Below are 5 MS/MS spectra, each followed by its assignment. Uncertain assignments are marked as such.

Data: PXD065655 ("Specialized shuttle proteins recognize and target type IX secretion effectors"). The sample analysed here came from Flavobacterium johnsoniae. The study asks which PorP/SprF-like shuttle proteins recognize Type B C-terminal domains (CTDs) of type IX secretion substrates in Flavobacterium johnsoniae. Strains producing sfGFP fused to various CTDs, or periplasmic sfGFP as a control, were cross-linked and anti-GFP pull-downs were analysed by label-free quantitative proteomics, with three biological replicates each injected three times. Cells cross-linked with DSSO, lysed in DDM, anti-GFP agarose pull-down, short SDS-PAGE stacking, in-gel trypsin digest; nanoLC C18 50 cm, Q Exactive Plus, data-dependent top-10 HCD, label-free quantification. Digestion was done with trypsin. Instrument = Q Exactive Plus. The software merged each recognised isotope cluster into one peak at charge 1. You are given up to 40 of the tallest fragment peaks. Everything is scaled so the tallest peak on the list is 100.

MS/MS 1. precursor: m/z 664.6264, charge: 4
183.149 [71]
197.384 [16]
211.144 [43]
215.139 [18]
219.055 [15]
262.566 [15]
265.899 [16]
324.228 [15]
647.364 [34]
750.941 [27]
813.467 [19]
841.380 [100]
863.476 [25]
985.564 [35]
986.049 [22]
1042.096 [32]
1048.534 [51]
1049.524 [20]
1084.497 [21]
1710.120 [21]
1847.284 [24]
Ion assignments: 647.364 y6, 750.941 y14(2+), 985.564 y18(2+), 1042.096 y19(2+)
Rank 1: TGLTAEIIEVQGIKELAELGTDKVK, 0.60
Measured neutral mass: 2654.476 Da

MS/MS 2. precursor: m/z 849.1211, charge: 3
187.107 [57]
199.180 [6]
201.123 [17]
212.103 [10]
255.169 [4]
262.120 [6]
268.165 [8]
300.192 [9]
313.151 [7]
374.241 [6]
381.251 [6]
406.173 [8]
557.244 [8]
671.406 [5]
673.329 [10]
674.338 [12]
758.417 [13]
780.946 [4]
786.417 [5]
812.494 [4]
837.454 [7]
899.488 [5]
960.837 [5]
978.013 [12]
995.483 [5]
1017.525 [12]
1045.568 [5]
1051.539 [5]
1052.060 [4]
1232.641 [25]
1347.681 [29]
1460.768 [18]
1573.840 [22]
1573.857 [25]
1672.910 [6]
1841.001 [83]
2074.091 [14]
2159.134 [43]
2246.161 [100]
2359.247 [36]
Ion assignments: 374.241 y3, 674.338 y6, 1017.525 y9, 1232.641 y11, 1347.681 y12, 1460.768 y13, 1573.840 y14, 1672.910 y15, 1841.001 y17, 978.013 y18(2+), 1051.539 y19(2+), 2159.134 y20, 2246.161 y21, 2359.247 y22, 187.107 b2, 300.192 b3, 201.123 int IS, 212.103 int NP, 262.120 int FN, 268.165 int PAV, 381.251 int PAVL, 406.173 int SGFN
Rank 1: SVISGFNPAVLLDSKTEINDANLK, 0.99
Theoretical neutral mass: 2544.3435 Da
Measured neutral mass: 2544.341 Da

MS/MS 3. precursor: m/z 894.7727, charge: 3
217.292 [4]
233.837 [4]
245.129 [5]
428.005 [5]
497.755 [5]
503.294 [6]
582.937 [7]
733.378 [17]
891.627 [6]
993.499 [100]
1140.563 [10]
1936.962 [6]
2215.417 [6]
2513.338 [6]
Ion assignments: 503.294 y5, 733.378 y7, 993.499 y9, 1140.563 y10, 245.129 int PF
Rank 1: ASPFLDVNGVEGDQLFPYTEGVATR, 0.60
Measured neutral mass: 2681.296 Da

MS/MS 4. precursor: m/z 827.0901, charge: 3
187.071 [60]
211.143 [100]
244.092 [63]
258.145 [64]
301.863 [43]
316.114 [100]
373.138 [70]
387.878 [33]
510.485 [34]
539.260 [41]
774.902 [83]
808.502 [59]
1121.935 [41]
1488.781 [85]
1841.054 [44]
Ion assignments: nothing assigned
Rank 1: none found
Measured neutral mass: 2478.248 Da

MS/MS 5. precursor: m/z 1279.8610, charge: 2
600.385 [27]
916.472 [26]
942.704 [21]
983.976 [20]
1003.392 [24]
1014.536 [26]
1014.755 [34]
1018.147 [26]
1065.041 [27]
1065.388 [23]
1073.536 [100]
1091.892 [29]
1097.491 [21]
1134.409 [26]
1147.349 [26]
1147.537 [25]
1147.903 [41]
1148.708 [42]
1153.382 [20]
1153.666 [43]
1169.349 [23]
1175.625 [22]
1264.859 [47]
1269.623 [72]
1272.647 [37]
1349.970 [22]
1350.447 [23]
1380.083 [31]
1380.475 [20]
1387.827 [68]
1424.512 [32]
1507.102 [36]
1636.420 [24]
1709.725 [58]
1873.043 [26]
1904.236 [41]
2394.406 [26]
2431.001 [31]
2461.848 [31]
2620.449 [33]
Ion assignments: nothing assigned
Rank 1: not identified
Measured neutral mass: 2557.707 Da